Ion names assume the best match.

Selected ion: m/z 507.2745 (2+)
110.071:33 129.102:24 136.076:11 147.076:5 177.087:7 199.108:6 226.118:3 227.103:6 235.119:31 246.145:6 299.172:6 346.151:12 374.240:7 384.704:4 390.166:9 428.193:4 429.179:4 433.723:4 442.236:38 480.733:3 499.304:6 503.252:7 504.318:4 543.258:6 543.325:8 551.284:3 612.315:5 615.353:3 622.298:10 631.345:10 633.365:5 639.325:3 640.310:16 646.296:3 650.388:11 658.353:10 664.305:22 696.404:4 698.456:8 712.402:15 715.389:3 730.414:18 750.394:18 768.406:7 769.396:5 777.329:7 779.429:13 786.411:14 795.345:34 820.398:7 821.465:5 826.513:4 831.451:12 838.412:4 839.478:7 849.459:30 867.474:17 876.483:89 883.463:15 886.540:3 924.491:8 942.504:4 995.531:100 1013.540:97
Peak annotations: [(147.076, "y2"), (246.145, "y3"), (374.240, "y4"), (650.388, "y6"), (779.429, "y7"), (876.483, "y8"), (235.119, "b2"), (640.310, "b5"), (768.406, "b6"), (384.704, "b6^2"), (867.474, "b7"), (924.491, "b8"), (633.365, "y6-NH3"), (346.151, "b3-H2O"), (622.298, "b5-H2O"), (750.394, "b6-H2O"), (849.459, "b7-H2O"), (612.315, "a5"), (839.478, "a7"), (1013.540, "prec"), (390.166, "int. PEY"), (503.252, "int. PEYL"), (504.318, "int. YLKV"), (631.345, "int. PEYLK"), (730.414, "int. PEYLKV"), (110.071, "immonium H"), (136.076, "immonium Y")]
Candidate sequences:
1) HPEYLKVGA: 0.99
Mods: none
Molecular formula: C47H72N12O13
Monoisotopic mass: 1012.5342 Da
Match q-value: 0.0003
Source protein: GTP-binding protein 2 (GTPBP2, Q9BX10)
Stretches of unproven order: Y4-L5

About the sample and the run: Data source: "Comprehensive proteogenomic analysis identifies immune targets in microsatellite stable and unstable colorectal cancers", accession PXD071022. The sample originates from Homo sapiens. Sample details: material: primary tumor tissue (colon); clinical group: colorectal adenocarcinoma; extract: HLA class I peptides (W6/32 immunoprecipitation). Keep in mind that nobody digested this sample with a protease before measuring it. Spectrometer: Orbitrap Ascend.